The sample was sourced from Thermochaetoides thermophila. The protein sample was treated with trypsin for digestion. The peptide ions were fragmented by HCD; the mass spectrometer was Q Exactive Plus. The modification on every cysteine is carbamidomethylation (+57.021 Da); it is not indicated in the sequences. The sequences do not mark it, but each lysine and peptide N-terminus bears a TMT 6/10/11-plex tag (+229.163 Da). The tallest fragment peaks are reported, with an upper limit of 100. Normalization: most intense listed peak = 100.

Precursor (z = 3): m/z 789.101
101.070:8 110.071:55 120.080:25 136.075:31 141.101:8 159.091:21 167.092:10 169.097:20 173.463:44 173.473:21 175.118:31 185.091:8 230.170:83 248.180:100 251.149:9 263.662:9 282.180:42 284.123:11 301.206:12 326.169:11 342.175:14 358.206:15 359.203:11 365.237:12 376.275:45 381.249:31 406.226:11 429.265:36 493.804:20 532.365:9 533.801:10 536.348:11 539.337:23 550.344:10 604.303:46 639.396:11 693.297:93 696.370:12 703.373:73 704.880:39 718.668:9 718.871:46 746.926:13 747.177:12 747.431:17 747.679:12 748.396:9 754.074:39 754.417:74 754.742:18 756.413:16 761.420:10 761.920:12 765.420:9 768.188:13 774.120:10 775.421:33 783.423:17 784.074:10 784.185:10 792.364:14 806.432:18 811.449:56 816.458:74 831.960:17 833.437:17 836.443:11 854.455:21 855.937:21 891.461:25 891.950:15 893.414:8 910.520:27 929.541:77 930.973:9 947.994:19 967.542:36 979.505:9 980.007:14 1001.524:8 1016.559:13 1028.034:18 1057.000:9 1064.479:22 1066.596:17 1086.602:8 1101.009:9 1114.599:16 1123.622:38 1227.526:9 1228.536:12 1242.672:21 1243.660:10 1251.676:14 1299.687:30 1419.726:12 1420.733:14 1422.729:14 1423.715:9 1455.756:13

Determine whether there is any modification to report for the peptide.
None.

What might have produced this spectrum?
AGAPIDGVGFQGHLIVGSTPSR
ID confidence: 0.99
Could also be: none in contention

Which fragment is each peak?
101.070 is Imm-Q | 110.071 is Imm-H | 120.080 is Imm-F | 141.101 is internal-AP-CO | 169.097 is internal-AP | 175.118 is y(1) | 185.091 is internal-PS | 230.170 is tag ion | 251.149 is internal-HL | 282.180 is internal-API | 301.206 is b(1) | 326.169 is internal-PID | 342.175 is y(3)-NH3 | 359.203 is y(3) | 429.265 is b(3) | 533.801 is y(10)++ | 604.303 is y(6) | 639.396 is b(5) | 703.373 is y(7) | 718.871 is b(13)++ | 754.417 is b(6) | 775.421 is b(14)++ | 783.423 is prec-NH3+++ | 806.432 is y(16)++ | 811.449 is b(7) | 816.458 is y(8) | 831.960 is b(15)++ | 910.520 is b(8) | 929.541 is y(9) | 967.542 is b(9) | 1066.596 is y(10) | 1114.599 is b(10) | 1123.622 is y(11) | 1242.672 is b(11) | 1251.676 is y(12) | 1299.687 is b(12) | 1419.726 is b(13)-NH3 | 1420.733 is b(13)-NH3 isotope | 1455.756 is y(14)

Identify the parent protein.
Beta-xylanase (CTHT_0050050, G0SBF1, Chaetomium thermophilum), residues 215 to 236.

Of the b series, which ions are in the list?
b1, b3, b5, b6, b7, b8, b9, b10, b11, b12, b13, b14 and b15.

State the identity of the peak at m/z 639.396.
m/z 639.396 corresponds to b(5), i.e. the first 5 residues (AGAPI), charge 1+.

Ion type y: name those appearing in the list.
y1, y3, y6, y7, y8, y9, y10, y11, y12, y14 and y16.